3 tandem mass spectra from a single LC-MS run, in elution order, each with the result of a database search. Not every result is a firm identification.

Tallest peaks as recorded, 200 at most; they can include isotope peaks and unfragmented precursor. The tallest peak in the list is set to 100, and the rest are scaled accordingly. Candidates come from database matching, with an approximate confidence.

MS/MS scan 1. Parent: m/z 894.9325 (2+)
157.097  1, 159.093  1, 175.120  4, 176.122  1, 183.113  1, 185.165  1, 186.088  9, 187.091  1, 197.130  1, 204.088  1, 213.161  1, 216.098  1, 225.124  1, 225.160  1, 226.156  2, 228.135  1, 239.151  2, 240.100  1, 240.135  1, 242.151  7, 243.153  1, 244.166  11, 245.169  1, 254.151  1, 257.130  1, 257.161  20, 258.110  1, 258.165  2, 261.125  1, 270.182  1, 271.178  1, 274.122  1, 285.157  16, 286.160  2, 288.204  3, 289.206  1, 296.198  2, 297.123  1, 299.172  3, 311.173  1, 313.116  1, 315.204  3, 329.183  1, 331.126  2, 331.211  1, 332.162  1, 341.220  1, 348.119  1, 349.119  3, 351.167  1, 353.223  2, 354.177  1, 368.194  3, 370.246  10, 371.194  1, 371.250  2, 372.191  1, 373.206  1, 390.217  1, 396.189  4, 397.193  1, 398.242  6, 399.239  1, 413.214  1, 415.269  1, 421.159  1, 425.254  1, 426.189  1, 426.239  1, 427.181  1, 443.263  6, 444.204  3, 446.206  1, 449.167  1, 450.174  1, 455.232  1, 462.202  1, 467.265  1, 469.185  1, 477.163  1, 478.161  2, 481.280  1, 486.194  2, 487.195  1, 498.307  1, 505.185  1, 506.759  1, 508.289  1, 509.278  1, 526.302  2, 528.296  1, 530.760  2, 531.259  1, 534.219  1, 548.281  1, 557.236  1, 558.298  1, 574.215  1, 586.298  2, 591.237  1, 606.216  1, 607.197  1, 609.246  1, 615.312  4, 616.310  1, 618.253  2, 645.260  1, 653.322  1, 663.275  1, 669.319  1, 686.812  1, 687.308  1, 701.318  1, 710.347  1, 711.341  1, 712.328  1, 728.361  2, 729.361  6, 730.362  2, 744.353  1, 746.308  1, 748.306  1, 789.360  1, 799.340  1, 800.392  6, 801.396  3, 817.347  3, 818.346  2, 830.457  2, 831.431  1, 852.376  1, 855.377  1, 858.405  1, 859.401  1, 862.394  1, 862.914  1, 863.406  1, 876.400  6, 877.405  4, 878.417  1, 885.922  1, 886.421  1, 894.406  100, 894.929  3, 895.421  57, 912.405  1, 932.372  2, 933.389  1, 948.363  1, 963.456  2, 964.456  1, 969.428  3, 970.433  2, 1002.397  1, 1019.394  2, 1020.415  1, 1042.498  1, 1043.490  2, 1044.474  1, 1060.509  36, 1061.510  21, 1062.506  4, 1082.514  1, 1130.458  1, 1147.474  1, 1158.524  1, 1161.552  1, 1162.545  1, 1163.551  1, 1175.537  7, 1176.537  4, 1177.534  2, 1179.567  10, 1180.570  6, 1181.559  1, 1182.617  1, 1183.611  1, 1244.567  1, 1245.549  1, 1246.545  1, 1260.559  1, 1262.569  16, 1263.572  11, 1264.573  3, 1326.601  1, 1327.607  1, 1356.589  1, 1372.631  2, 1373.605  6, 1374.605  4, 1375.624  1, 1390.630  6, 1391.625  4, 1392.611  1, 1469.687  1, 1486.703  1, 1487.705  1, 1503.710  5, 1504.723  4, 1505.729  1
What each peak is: 244.17 [y2] | 315.20 [y3] | 443.26 [y4] | 615.31 [y6] | 729.36 [y7] | 800.39 [y8] | 963.46 [y9] | 1060.51 [y10] | 530.76 [y10++] | 1175.54 [y11] | 1262.57 [y12] | 1390.63 [y13] | 1503.71 [y14] | 186.09 [b3] | 285.16 [b4] | 398.24 [b5] | 526.30 [b6] | 728.36 [b8] | 226.16 [y2-H2O] | 425.25 [y4-H2O] | 426.24 [y4-NH3] | 712.33 [y7-NH3] | 1043.49 [y10-NH3] | 1244.57 [y12-H2O] | 1245.55 [y12-NH3] | 1373.61 [y13-NH3] | 686.81 [y13-H2O++] | 508.29 [b6-H2O] | 509.28 [b6-NH3] | 710.35 [b8-H2O] | 257.16 [a4] | 370.25 [a5] | 498.31 [a6] | 885.92 [prec-NH3++] | 157.10 [internal-GV] | 185.17 [internal-VL-CO] | 213.16 [internal-VL] | 216.10 [internal-QS] | 228.14 [internal-AGV] | 242.15 [internal-LQ] | 261.13 [internal-PY] | 270.18 [internal-GVL] | 311.17 [internal-LQS-H2O] | 313.12 [internal-QSD-H2O] | 329.18 [internal-LQS] | 331.13 [internal-QSD] | 332.16 [internal-PYA] | 341.22 [internal-VLQ] | 446.21 [internal-PYAN] | 618.25 [internal-PYANGD] | 187.09 [b3 isotope] | 243.15 [internal-LQ isotope] | 245.17 [y2 isotope] | 258.17 [a4 isotope] | 286.16 [b4 isotope] | 371.25 [a5 isotope] | 531.26 [y10++ isotope] | 616.31 [y6 isotope] | 687.31 [y13-H2O++ isotope] | 730.36 [y7 isotope] | 801.40 [y8 isotope] | 886.42 [prec-NH3++ isotope] | 964.46 [y9 isotope] | 1061.51 [y10 isotope] | 1062.51 [y10 2nd isotope] | 1176.54 [y11 isotope] | 1177.53 [y11 2nd isotope] | 1246.55 [y12-NH3 isotope] | 1263.57 [y12 isotope] | 1264.57 [y12 2nd isotope] | 1374.61 [y13-NH3 isotope] | 1391.63 [y13 isotope] | 1504.72 [y14 isotope] | 1505.73 [y14 2nd isotope]
Suggested sequence: GAGVLQSDPYANGDQAPK with an M+1 precursor [0.99]

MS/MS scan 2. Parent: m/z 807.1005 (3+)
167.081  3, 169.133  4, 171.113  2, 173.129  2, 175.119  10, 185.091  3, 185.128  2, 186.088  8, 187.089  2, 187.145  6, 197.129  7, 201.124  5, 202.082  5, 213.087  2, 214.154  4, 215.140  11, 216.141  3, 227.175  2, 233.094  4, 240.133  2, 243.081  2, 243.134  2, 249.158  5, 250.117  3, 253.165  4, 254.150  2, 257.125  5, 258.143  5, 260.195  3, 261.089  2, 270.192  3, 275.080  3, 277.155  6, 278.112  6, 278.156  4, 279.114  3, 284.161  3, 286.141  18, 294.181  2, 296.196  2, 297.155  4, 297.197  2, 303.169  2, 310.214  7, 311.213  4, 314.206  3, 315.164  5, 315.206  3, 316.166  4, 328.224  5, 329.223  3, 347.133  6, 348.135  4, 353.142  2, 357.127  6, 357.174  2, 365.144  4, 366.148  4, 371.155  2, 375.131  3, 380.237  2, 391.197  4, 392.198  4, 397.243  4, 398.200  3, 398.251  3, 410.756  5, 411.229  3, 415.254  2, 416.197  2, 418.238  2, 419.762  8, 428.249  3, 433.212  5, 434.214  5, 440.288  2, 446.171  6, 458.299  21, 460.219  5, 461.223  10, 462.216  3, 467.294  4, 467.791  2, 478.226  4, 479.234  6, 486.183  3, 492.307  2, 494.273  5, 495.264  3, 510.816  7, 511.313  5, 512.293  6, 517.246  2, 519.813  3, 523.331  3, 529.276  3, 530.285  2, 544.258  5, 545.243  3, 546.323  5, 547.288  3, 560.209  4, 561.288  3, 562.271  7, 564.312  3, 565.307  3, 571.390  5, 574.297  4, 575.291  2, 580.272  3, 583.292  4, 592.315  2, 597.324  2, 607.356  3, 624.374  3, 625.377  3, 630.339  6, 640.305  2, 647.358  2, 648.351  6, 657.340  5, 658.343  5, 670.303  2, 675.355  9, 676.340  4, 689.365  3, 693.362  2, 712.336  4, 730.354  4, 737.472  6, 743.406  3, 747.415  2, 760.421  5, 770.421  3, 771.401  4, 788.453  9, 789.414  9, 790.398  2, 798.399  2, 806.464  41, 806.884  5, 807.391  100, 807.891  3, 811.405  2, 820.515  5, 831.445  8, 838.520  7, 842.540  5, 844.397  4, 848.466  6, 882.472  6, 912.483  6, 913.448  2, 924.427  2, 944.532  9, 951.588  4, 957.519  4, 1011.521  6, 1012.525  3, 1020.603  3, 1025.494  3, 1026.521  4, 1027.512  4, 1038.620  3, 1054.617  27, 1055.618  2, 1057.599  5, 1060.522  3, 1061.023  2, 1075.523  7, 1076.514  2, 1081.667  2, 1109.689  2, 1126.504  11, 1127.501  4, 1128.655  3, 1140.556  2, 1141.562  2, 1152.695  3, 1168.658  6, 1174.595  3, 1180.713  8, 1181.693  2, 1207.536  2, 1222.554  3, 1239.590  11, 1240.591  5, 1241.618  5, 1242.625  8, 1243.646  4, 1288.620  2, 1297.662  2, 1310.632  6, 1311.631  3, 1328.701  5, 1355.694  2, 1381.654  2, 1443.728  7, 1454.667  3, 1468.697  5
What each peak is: 583.29 [y6] | 730.35 [y7] | 844.40 [y8] | 1126.50 [y11] | 1239.59 [y12] | 1310.63 [y13] | 1381.65 [y14] | 1468.70 [y15] | 270.19 [b2] | 523.33 [b5] | 624.37 [b6] | 737.47 [b7] | 838.52 [b8] | 419.76 [b8++] | 951.59 [b9] | 1038.62 [b10] | 519.81 [b10++] | 1109.69 [b11] | 1180.71 [b12] | 788.45 [b16++] | 357.17 [y7-NH3++] | 478.23 [y9-NH3++] | 1222.55 [y12-NH3] | 253.17 [b2-NH3] | 175.12 [b3-H2O++] | 607.36 [b6-NH3] | 820.52 [b8-H2O] | 410.76 [b8-H2O++] | 467.29 [b9-H2O++] | 1020.60 [b10-H2O] | 510.82 [b10-H2O++] | 546.32 [b11-H2O++] | 186.09 [internal-AGG] | 240.13 [internal-GVT-H2O] | 254.15 [internal-PGV] | 258.14 [internal-GVT] | 296.20 [internal-VTL-H2O] | 310.21 [internal-LTL-H2O] | 314.21 [internal-VTL] | 328.22 [internal-LTL] | 415.25 [internal-VTLT] | 187.09 [internal-AGG isotope] | 511.31 [b10-H2O++ isotope] | 625.38 [b6 isotope] | 1127.50 [y11 isotope] | 1240.59 [y12 isotope] | 1311.63 [y13 isotope]
Suggested sequence: LRPGVTLTLSAAID[Dehydrated]GQNFNAGGHK [0.40] or another sequence or form [0.60]

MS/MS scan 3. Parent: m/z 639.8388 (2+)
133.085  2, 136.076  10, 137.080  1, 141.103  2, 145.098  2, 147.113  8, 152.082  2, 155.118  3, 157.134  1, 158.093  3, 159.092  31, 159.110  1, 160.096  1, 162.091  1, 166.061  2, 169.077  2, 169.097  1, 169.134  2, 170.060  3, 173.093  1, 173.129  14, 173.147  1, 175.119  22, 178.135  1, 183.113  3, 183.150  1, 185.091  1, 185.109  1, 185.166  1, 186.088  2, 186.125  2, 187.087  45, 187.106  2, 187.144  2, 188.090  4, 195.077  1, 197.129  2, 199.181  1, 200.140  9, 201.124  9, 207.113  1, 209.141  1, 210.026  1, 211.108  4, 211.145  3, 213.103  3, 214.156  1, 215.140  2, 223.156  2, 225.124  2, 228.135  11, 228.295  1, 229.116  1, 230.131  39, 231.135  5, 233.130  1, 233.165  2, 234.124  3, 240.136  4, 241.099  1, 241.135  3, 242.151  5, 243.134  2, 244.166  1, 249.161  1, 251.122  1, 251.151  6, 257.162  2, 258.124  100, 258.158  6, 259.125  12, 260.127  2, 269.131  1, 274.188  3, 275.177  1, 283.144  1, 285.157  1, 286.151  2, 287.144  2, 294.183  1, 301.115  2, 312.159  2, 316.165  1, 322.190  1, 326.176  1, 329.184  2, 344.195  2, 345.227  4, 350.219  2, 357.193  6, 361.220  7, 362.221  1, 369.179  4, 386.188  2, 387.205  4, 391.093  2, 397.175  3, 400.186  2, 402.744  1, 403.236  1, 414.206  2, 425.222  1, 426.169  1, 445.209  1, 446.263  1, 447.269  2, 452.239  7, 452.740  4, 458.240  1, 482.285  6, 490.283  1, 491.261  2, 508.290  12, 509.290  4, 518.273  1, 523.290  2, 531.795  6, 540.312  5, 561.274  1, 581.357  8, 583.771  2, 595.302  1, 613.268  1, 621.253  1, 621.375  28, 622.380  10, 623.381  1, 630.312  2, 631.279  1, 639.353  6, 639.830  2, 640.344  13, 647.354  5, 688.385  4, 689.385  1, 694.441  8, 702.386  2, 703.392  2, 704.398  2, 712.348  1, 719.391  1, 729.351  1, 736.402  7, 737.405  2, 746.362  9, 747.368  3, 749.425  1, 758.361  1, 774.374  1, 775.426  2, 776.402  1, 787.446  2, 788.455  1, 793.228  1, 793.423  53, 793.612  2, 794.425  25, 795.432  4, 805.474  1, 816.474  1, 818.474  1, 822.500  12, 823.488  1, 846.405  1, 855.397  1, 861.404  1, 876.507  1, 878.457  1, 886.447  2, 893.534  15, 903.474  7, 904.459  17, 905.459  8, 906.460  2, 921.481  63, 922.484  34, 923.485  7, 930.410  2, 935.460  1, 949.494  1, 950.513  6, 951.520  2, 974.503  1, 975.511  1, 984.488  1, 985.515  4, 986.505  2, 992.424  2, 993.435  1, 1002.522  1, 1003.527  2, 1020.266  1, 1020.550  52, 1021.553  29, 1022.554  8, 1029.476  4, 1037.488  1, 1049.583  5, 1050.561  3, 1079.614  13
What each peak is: 175.12 [y1] | 274.19 [y2] | 361.22 [y3] | 508.29 [y4] | 621.38 [y5] | 736.40 [y6] | 793.42 [y7] | 921.48 [y8] | 1020.55 [y9] | 258.12 [b2] | 357.19 [b3] | 158.09 [y1-NH3] | 257.16 [y2-NH3] | 344.20 [y3-NH3] | 490.28 [y4-H2O] | 491.26 [y4-NH3] | 776.40 [y7-NH3] | 903.47 [y8-H2O] | 904.46 [y8-NH3] | 452.24 [y8-H2O++] | 1003.53 [y9-NH3] | 595.30 [y10-NH3++] | 230.13 [a2] | 186.09 [internal-QG] | 200.14 [internal-VQ-CO] | 228.14 [internal-VQ] | 285.16 [internal-VQG] | 301.12 [internal-QGD] | 400.19 [internal-VQGD] | 159.09 [imm(W)] | 160.10 [imm(W) isotope] | 231.14 [a2 isotope] | 259.13 [b2 isotope] | 260.13 [b2 2nd isotope] | 362.22 [y3 isotope] | 452.74 [y8-H2O++ isotope] | 509.29 [y4 isotope] | 622.38 [y5 isotope] | 623.38 [y5 2nd isotope] | 737.41 [y6 isotope] | 794.43 [y7 isotope] | 795.43 [y7 2nd isotope] | 905.46 [y8-NH3 isotope] | 906.46 [y8-NH3 2nd isotope] | 922.48 [y8 isotope] | 923.49 [y8 2nd isotope] | 1021.55 [y9 isotope] | 1022.55 [y9 2nd isotope]
Suggested sequence: AWVQGDIFSVR with an M+1 precursor [0.99]

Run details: The biological source of the sample is Bombyx mori. Conditions of this sample: material: whole animal; time: pupa, day 3 post-pupation; stage: pupa. Peptides were produced with trypsin as the protease. The instrument in this experiment was Orbitrap Exploris 480; ions were fragmented by HCD.